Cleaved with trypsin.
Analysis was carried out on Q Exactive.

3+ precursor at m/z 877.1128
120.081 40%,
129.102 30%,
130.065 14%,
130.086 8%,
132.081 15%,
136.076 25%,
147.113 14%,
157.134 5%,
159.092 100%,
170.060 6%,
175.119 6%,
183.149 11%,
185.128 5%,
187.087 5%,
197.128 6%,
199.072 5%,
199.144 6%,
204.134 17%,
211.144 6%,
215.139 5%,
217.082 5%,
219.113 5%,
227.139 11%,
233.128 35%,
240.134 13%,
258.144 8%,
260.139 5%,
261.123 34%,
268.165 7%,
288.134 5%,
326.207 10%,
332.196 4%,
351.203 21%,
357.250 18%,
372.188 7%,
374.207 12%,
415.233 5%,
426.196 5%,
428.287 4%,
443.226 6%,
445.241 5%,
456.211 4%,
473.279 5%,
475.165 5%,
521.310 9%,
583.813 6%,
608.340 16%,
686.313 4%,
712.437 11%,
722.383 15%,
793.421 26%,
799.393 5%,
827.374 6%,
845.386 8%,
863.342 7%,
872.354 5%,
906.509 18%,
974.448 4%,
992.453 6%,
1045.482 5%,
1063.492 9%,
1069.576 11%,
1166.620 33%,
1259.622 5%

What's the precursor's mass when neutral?
2628.317 Da, found by subtracting 1.00728 from the m/z and multiplying the difference by 3.

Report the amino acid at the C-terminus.
Lysine, i.e. K.

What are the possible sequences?
EKTDEELFALTWPYIANSGLFGK 0.99

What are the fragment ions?
m/z 120.081: Imm-F
m/z 129.102: y1-H2O
m/z 130.086: y1-NH3
m/z 136.076: Imm-Y
m/z 147.113: y1
m/z 157.134: AL-CO internal
m/z 159.092: Imm-W
m/z 185.128: AL internal
m/z 197.128: LT-H2O internal
m/z 199.072: TD-H2O internal
m/z 204.134: y2
m/z 215.139: LT internal
m/z 217.082: TD internal
m/z 219.113: FA internal
m/z 233.128: PY-CO internal
m/z 240.134: b2-H2O
m/z 258.144: b2
m/z 260.139: TW-CO internal
m/z 261.123: PY internal
m/z 288.134: TW internal
m/z 332.196: LFA internal
m/z 351.203: y3
m/z 372.188: NSGL internal
m/z 374.207: PYI internal
m/z 445.241: y9-NH3++
m/z 456.211: b4-H2O
m/z 475.165: TDEE internal
m/z 521.310: y5
m/z 583.813: y11++
m/z 608.340: y6
m/z 722.383: y7
m/z 793.421: y8
m/z 827.374: b7-H2O
m/z 845.386: b7
m/z 906.509: y9
m/z 974.448: b8-H2O
m/z 992.453: b8
m/z 1045.482: b9-H2O
m/z 1063.492: b9
m/z 1069.576: y10
m/z 1166.620: y11
m/z 1259.622: b11-H2O

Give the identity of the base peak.
m/z 159.092 is labelled Imm-W, which refers to the immonium ion of tryptophan.

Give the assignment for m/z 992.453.
m/z 992.453 is assigned as b8, that is, the first 8 residues (EKTDEELF), charge 1+.

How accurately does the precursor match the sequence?
Calc. m/z 877.1110, error +2.1 ppm.